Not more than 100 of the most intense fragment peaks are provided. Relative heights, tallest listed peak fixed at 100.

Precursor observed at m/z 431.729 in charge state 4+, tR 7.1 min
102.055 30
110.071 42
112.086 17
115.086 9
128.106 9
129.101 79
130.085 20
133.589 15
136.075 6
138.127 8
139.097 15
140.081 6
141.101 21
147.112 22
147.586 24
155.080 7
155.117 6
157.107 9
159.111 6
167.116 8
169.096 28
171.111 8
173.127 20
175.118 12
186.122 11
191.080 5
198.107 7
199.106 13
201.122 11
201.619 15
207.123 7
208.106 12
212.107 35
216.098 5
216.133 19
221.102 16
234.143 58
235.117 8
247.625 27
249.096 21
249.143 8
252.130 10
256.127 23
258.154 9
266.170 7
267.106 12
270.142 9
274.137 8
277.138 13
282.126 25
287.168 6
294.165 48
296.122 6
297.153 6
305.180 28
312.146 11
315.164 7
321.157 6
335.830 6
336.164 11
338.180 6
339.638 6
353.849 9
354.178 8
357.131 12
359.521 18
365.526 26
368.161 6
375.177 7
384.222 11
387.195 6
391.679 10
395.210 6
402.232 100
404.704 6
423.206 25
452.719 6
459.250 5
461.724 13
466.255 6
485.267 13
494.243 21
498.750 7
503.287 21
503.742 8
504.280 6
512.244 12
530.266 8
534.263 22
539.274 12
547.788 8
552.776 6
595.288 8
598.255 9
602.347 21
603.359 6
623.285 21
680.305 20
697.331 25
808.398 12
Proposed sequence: RHEAEGKNTVVTPASK (confident, 99%)
Elemental formula: C72H122N24O25
Matched intensity: 67%
Peak identities:
y1	147.112
y2	234.143
y3	305.180
y4	402.232
y4(2+)	201.619
y6	602.347
b2	294.165
b2(2+)	147.586
b3	423.206
b3(2+)	212.107
b4	494.243
b4(2+)	247.625
b5	623.285
b5(2+)	312.146
b6	680.305
b7	808.398
b7(2+)	404.704
b8(2+)	461.724
b9(2+)	512.244
y1-H2O	129.101
y1-NH3	130.085
y2-H2O	216.133
y3-H2O	287.168
y4-H2O	384.222
y5-H2O	485.267
b2-NH3	277.138
b8-H2O(2+)	452.719
b10-H2O(2+)	552.776
a2	266.170
a3	395.210
a5	595.288
internal-PA-CO	141.101
internal-PA	169.096
internal-TP-CO	171.111
internal-TV-CO	173.127
internal-GK	186.122
internal-TP	199.106
internal-TV	201.122
internal-NT	216.098
internal-HE-H2O	249.096
internal-TPA-H2O	252.130
internal-PAS	256.127
internal-HE	267.106
internal-TPA	270.142
internal-EGK-H2O	297.153
internal-EGK	315.164
immonium E	102.055
immonium H	110.071
immonium R-NH3	112.086

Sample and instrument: Sample source (organism): Streptomyces coelicolor A3(2). Sample details: strain: A3(2); material: 70S ribosome fraction; genotype: wild type; treatment: untreated. The proteins were cleaved with trypsin. Fragment spectra were generated by HCD and measured on Q Exactive.